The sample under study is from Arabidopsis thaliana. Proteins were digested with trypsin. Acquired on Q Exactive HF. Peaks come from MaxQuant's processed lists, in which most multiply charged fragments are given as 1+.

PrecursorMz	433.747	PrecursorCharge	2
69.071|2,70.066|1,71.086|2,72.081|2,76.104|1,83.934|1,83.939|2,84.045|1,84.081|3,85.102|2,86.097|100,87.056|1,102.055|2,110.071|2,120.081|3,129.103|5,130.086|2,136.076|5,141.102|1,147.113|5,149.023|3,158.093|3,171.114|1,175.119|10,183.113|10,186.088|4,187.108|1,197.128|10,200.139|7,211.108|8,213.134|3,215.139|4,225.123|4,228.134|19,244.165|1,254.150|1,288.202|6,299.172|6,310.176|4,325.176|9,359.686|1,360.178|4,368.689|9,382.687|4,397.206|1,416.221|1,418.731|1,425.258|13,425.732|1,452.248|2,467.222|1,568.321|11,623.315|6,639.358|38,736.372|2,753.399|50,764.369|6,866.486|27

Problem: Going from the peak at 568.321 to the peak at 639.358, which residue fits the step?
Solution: Gap 71.037: alanine (A), residue mass 71.037.

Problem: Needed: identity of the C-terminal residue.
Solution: Residue: arginine (R).

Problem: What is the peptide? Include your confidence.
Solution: INAE(+14.02)HIR
Probability: 90%
Competing matches: none

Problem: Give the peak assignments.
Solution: 86.097 [Imm-L/I], 87.056 [Imm-N], 110.071 [Imm-H], 158.093 [y1-NH3], 175.119 [y1], 186.088 [int. NA], 200.139 [a2], 211.108 [b2-NH3], 228.134 [b2], 288.202 [y2], 299.172 [b3], 368.689 [y6-NH3(2+)], 425.258 [y3], 568.321 [y4], 639.358 [y5], 736.372 [y6-NH3], 753.399 [y6], 866.486 [prec]

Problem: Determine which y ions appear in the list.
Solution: y1, y2, y3, y4, y5 and y6.

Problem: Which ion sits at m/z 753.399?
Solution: The signal at m/z 753.399 corresponds to y6, namely the last 6 residues (NAEHIR), charge 1+.